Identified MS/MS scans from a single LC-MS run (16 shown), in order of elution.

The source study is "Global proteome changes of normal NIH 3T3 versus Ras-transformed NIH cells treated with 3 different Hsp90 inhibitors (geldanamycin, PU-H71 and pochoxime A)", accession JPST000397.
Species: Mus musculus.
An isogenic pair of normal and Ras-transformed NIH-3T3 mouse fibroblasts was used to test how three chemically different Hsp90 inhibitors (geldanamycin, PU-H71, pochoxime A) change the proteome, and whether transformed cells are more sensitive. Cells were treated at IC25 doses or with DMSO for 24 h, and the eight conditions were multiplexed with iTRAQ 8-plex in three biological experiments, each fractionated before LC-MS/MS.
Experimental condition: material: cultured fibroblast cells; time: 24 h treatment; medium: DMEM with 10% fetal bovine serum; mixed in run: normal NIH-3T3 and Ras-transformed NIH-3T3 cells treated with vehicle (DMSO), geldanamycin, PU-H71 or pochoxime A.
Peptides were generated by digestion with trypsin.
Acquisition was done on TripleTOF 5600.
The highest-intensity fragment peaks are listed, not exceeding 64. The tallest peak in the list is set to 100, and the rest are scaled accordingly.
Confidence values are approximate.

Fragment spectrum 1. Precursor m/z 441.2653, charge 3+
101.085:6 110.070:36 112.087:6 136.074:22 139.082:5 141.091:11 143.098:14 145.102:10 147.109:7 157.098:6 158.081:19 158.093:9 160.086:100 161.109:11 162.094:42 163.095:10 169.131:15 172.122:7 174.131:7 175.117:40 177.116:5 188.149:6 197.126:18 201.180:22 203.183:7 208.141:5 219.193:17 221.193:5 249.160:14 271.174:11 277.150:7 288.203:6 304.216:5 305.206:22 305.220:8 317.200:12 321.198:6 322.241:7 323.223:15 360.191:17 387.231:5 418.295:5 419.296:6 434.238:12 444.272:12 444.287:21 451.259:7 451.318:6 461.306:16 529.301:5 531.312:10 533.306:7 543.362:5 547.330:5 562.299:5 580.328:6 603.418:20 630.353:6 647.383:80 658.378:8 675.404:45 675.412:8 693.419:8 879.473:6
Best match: [iTRAQ8plex]-RVDPVYIR
Confidence: high
Marked peaks: imm R-17 (112.087), imm Y (136.074), y1-17 (158.093), y1 (175.117), y2-17 (271.174), y2 (288.203), int(PVY) (360.191), y3-17 (434.238), y3 (451.259), b1 (461.306), y4-17 (533.306), b2-17 (543.362), y5-17 (630.353), y5 (647.383), b3-17 (658.378), b3 (675.412)

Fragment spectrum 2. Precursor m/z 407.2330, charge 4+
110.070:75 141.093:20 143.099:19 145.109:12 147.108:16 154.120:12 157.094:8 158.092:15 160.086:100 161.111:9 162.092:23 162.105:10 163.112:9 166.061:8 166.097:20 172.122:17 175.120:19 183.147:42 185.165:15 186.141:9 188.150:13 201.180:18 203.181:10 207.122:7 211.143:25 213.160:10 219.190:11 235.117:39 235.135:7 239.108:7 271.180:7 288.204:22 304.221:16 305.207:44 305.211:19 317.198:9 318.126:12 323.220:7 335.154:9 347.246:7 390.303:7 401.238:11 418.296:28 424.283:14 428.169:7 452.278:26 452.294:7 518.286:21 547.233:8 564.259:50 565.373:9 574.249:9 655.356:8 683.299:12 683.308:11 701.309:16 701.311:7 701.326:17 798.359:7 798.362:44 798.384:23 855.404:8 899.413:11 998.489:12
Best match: [iTRAQ8plex]-LPLVTPHTQC[Carbamidomethyl]R
Confidence: high
Marked peaks: imm H (110.070), y1-17 (158.092), y1 (175.120), whole tag (305.211), y2-17 (318.126), y2 (335.154), a1 (390.303), b1 (418.296), y4-17 (547.233), y4 (564.259), y5-18 (683.308), y5 (701.311), y6 (798.362), y7 (899.413), y8 (998.489)

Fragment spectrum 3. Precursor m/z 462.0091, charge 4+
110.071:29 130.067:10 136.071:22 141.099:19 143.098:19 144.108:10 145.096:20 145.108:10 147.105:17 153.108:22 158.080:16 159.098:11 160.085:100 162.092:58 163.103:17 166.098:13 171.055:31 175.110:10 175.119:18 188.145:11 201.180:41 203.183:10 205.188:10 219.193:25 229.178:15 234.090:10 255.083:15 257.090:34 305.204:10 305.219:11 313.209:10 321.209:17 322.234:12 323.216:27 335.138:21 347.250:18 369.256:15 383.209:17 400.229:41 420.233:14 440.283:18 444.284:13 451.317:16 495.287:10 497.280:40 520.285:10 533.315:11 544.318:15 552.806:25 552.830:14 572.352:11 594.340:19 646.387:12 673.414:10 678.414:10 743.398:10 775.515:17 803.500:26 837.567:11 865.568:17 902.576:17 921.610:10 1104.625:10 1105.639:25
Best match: [iTRAQ8plex]-RQTLVSDFPPPAGR
Confidence: high
Marked peaks: y1 (175.119), y4-17 (383.209), y4 (400.229), y5 (497.280), b7^2 (552.830), b2-17 (572.352), y6 (594.340), b4 (803.500), b5 (902.576), b7 (1104.625)

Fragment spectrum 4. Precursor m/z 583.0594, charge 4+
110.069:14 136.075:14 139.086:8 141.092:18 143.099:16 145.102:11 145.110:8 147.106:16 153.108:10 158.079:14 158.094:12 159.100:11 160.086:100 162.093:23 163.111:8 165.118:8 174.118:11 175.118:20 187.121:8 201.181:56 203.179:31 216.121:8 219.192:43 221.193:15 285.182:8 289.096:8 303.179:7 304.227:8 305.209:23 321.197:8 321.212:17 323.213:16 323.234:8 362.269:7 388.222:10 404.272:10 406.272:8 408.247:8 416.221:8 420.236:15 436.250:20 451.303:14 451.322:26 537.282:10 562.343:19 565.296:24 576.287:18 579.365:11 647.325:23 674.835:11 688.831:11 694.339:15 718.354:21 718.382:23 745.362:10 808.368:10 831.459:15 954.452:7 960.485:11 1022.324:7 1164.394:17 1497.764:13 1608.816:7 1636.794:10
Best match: [iTRAQ8plex]-MEENEK[iTRAQ8plex]ELAAC[Carbamidomethyl]QLR
Confidence: high
Marked peaks: y1-17 (158.094), y1 (175.118), whole tag (305.209), a1 (408.247), y7^2 (416.221), b1 (436.250), b2 (565.296), y4 (576.287), y5 (647.325), b3 (694.339), y6 (718.354), b4 (808.368), y7 (831.459), y8 (960.485)

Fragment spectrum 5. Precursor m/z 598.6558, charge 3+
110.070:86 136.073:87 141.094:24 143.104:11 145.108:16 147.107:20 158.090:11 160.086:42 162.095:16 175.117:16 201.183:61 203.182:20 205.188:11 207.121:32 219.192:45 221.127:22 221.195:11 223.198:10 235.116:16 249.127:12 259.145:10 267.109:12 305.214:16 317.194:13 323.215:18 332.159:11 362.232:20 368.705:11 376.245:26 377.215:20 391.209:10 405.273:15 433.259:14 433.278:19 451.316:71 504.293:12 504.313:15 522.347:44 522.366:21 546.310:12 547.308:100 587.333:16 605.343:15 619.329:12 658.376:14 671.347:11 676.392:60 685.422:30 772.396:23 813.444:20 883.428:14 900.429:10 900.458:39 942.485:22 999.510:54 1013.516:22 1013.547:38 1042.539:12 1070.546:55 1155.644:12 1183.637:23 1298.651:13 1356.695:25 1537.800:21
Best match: [iTRAQ8plex]-GANPHLQTFTFTR
Confidence: high
Marked peaks: imm H (110.070), y1-17 (158.090), y1 (175.117), y2-17 (259.145), b1 (362.232), b5^2 (391.209), a2 (405.273), b2 (433.278), b3 (547.308), y5 (671.347), y6 (772.396), y7-17 (883.428), y7 (900.458), y8 (1013.547)

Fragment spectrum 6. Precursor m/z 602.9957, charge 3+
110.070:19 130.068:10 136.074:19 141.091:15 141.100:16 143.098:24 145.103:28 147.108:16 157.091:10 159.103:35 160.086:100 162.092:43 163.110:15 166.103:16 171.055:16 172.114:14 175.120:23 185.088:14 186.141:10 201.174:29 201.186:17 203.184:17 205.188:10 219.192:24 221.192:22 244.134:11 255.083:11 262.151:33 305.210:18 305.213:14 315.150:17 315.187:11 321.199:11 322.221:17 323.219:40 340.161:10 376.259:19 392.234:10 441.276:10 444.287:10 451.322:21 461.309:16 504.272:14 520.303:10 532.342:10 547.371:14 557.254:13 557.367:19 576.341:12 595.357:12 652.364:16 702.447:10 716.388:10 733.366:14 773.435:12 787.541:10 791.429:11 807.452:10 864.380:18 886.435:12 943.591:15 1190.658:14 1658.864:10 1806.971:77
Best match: [iTRAQ8plex]-RLQLQMDNLESR
Confidence: fairly high
Marked peaks: y1 (175.120), y2-18 (244.134), y2 (262.151), whole tag (305.210), b1 (461.309), y4 (504.272), b2-17 (557.367), b8^2 (652.364), b3 (702.447), b10^2 (773.435), y7 (864.380), b5 (943.591), precursor (1806.971)

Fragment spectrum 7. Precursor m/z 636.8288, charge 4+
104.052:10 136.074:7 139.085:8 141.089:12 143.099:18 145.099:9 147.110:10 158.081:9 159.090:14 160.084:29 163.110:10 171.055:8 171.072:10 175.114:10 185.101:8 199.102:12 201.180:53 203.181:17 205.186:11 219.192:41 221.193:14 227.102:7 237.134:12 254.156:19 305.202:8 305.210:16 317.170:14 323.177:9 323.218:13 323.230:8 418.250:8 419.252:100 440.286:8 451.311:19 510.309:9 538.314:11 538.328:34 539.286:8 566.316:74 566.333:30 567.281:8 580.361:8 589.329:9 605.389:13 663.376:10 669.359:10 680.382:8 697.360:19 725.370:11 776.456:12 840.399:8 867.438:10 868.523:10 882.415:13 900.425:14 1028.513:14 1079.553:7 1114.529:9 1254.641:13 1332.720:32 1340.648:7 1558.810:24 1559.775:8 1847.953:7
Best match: [iTRAQ8plex]-NFMTSTPEPRPSEWEK[iTRAQ8plex]
Confidence: high
Marked peaks: imm M (104.052), imm W (159.090), whole tag (305.210), b1 (419.252), y1 (451.311), a2 (538.328), b2 (566.316), y2 (580.361), a3 (669.359), b3 (697.360), b5-18 (867.438), y6 (1079.553), y8 (1332.720), y10 (1558.810), y13 (1847.953)

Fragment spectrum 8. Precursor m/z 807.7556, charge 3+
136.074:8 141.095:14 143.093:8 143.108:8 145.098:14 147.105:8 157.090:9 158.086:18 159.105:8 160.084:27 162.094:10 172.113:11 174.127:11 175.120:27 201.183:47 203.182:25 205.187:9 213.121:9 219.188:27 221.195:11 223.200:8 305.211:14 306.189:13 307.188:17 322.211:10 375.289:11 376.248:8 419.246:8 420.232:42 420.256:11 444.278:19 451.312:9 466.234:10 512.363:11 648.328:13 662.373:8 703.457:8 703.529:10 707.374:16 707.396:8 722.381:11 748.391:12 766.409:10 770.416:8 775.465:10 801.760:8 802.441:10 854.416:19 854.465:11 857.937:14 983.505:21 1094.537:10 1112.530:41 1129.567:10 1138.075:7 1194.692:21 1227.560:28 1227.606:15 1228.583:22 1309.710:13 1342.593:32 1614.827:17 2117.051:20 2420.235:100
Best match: [iTRAQ8plex]-DK[iTRAQ8plex]NLDDEEFLQQYR
Confidence: high
Marked peaks: imm Y (136.074), y1 (175.120), whole tag (305.211), b1 (420.232), y3 (466.234), y5 (707.374), precursor-18^3 (801.760), y6 (854.465), b9^2 (857.937), y7 (983.505), y8-18 (1094.537), y8 (1112.530), b5 (1194.692), y9 (1227.560), b6 (1309.710), y10 (1342.593)

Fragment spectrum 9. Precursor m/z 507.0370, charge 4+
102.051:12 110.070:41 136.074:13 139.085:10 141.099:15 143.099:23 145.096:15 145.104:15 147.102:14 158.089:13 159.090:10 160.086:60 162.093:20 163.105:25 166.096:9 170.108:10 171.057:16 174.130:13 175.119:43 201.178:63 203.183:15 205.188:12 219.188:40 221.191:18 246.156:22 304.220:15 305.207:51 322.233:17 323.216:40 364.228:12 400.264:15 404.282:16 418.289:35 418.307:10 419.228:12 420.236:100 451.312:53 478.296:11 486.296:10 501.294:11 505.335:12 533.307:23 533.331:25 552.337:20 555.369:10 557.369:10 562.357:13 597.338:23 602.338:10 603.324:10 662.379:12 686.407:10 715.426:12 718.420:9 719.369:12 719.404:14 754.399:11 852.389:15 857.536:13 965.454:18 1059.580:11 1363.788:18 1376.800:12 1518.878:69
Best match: [iTRAQ8plex]-DLEGLSQRLEEK[iTRAQ8plex]
Confidence: high
Marked peaks: b1 (420.236), y1 (451.312), a2 (505.335), b2 (533.331), y2-18 (562.357), y7^2 (597.338), b8^2 (602.338), b3 (662.379), y9 (1363.788)

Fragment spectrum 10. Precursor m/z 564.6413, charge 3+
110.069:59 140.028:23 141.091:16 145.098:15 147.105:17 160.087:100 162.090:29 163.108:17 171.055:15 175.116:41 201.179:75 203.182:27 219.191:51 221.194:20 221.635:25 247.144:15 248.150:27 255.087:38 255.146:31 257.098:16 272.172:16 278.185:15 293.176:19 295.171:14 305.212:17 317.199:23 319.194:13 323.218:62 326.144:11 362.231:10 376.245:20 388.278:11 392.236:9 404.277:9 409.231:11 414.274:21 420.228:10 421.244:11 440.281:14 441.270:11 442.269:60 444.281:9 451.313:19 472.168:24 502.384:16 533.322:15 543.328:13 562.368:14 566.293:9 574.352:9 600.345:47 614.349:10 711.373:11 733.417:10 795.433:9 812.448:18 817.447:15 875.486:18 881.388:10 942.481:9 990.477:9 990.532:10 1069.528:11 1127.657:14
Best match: [iTRAQ8plex]-HFLDFQGSAIPR
Confidence: high
Marked peaks: imm H (110.069), y1 (175.116), b1^2 (221.635), y2-17 (255.146), y2 (272.172), b2^2 (295.171), whole tag (305.212), b4^2 (409.231), a1 (414.274), b1 (442.269), y5 (543.328), b7-18^2 (566.293), y6 (600.345), y7-17 (711.373), b4 (817.447), y8 (875.486)

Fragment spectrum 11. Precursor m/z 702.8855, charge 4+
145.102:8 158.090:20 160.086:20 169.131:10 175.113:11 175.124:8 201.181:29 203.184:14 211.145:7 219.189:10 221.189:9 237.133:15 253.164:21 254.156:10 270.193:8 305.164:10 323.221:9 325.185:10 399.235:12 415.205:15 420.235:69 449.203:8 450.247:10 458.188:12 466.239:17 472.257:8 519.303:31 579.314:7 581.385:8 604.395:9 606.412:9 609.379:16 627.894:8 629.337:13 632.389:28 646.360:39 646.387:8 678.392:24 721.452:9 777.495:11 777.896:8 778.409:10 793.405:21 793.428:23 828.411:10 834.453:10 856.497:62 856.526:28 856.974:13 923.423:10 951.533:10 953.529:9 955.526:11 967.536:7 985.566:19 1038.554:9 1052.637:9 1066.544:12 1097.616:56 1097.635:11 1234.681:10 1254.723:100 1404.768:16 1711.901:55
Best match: [iTRAQ8plex]-DVIPRPDPGTSDLREPLPVQFR
Confidence: fairly high
Marked peaks: y1-17 (158.090), int(LR) (270.193), y2-17 (305.164), int(PVQ) (325.185), int(LRE) (399.235), b1 (420.235), y3 (450.247), int(PGTSD) (458.188), int(PRPD) (466.239), b2 (519.303), a3 (604.395), y5-17 (629.337), b3 (632.389), y5 (646.360), b12^2 (777.896), b13^2 (834.453), y7 (856.497), y8-18 (967.536), b7 (1097.635), b9-17 (1234.681), y10 (1254.723), precursor^2 (1404.768), y15 (1711.901)

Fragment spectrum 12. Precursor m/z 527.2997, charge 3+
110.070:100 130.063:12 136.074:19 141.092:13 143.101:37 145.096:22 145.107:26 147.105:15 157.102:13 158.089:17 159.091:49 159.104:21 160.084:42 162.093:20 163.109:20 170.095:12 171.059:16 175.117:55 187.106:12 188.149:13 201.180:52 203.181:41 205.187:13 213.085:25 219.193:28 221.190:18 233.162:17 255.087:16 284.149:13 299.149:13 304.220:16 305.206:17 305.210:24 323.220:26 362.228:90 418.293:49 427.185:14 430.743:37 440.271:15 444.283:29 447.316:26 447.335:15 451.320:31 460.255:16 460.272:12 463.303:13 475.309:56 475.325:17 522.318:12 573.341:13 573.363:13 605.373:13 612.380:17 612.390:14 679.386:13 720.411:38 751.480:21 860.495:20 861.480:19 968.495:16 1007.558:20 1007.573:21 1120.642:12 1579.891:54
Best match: [iTRAQ8plex]-RVGGADFLVWR
Confidence: fairly high
Marked peaks: y1-17 (158.089), imm W (159.091), y1 (175.117), whole tag (305.210), b6^2 (430.743), y3 (460.272), y4 (573.341), y5 (720.411), b6 (860.495), b7 (1007.558), b8 (1120.642), precursor (1579.891)

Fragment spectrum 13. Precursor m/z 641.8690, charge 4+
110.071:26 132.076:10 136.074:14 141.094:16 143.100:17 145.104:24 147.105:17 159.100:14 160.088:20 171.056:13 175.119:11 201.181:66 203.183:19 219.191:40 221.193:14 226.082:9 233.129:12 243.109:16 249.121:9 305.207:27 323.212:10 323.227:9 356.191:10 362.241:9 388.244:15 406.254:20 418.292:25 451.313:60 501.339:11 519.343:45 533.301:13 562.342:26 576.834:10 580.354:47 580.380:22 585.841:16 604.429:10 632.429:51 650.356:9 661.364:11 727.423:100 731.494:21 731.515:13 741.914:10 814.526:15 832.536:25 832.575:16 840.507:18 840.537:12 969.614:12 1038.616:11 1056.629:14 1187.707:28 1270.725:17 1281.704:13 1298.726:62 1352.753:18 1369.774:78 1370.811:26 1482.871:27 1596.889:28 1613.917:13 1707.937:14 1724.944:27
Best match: [iTRAQ8plex]-TLIVTHSNQALNQLFEK[iTRAQ8plex]
Confidence: high
Marked peaks: imm H (110.071), int(NQ) (243.109), int(LNQ) (356.191), b1 (406.254), y1 (451.313), b2-18 (501.339), b2 (519.343), y6-17^2 (533.301), y2-18 (562.342), b8-18^2 (576.834), y2 (580.354), b8^2 (585.841), a3 (604.429), b3 (632.429), y3 (727.423), b4 (731.494), b11^2 (741.914), b5-18 (814.526), b5 (832.536), y4 (840.507), b6 (969.614), b7-18 (1038.616), b7 (1056.629), a9 (1270.725), b9-17 (1281.704), b9 (1298.726), b10-17 (1352.753), b10 (1369.774), b11 (1482.871), b12 (1596.889), b13-17 (1707.937), b13 (1724.944)

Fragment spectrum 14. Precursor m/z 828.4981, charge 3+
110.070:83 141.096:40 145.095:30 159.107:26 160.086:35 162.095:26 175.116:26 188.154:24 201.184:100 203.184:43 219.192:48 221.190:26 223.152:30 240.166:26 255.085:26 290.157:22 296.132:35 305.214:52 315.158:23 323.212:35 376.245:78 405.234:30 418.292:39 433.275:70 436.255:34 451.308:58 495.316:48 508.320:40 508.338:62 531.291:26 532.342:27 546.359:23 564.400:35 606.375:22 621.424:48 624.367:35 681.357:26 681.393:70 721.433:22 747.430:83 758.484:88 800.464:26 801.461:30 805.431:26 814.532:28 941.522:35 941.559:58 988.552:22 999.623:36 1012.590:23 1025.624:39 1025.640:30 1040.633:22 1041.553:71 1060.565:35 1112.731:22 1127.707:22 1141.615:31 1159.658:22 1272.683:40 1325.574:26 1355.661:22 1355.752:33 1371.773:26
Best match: [iTRAQ8plex]-QVTNPESVLVIGQHILK[iTRAQ8plex]
Confidence: high
Marked peaks: imm H (110.070), whole tag (305.214), b1 (433.275), b2 (532.342), y2 (564.400), b4 (747.430), y4 (814.532), y6 (999.623), b7 (1060.565), y7 (1112.731), b8-18 (1141.615), b10 (1371.773)

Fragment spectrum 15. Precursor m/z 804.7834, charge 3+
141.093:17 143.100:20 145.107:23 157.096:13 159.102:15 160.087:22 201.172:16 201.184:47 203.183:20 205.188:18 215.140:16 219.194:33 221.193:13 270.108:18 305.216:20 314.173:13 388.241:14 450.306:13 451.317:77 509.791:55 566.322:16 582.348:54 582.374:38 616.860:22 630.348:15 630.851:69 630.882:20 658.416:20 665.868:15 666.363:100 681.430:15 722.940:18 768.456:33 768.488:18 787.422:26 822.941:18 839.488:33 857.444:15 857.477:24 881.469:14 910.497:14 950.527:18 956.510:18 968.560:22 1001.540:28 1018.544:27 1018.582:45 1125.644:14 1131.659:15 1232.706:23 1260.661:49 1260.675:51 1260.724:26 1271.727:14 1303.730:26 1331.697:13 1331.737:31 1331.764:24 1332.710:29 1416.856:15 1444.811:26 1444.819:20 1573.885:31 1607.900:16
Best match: [iTRAQ8plex]-TIRPMDIEAIEASVMK[iTRAQ8plex]
Confidence: high
Marked peaks: int(IEA) (314.173), y1 (451.317), b6^2 (509.791), b7^2 (566.322), y2 (582.348), b8^2 (630.851), b3-17 (658.416), b9^2 (666.363), y3 (681.430), y4 (768.456), b11^2 (787.422), b12^2 (822.941), y5 (839.488), b13-18^2 (857.477), y6-18 (950.527), b6-17 (1001.540), b6 (1018.582), b7 (1131.659), b8 (1260.675), a9 (1303.730), b9 (1331.737), b10 (1444.811), b11 (1573.885)

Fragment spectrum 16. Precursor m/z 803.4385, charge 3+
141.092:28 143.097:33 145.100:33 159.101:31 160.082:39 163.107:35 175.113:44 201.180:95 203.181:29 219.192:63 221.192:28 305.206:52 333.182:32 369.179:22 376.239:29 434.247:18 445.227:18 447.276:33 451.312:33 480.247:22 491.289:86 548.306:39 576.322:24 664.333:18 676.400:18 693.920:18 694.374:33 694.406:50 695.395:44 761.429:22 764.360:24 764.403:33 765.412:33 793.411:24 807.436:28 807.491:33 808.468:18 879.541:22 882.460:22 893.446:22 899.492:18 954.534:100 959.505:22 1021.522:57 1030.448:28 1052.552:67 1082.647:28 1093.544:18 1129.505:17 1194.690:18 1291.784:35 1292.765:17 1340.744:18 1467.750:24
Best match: [iTRAQ8plex]-WGTDEEK[iTRAQ8plex]FITIFGTR
Confidence: high
Marked peaks: y3 (333.182), y4 (480.247), b1 (491.289), b2 (548.306), y5-17 (576.322), y9^2 (693.920), y6 (694.374), b4 (764.403), b4+i (765.412), b5 (893.446), b10-18^2 (899.492), y8 (954.534), y14^2 (959.505)